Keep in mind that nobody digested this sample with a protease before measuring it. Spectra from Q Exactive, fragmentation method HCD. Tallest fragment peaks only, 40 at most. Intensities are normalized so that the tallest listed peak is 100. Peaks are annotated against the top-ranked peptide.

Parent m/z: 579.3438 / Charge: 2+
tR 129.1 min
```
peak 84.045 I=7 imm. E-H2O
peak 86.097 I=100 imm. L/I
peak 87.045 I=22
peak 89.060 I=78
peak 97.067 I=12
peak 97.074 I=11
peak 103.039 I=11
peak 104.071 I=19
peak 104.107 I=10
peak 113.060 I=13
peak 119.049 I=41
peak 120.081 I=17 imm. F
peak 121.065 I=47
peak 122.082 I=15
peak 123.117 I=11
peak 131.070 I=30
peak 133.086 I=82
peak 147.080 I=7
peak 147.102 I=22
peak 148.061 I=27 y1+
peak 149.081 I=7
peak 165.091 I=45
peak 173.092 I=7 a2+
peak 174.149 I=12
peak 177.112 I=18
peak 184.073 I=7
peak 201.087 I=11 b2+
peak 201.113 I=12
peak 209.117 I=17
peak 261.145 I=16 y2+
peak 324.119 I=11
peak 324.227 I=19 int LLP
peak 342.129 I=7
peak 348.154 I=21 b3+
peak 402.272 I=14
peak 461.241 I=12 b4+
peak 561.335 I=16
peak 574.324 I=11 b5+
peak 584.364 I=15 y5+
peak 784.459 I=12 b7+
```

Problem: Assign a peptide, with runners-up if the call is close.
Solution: AEFLLPLLIE
Estimated probability: 99%
Not ruled out: none found

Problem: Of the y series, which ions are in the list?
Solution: y1, y2 and y5.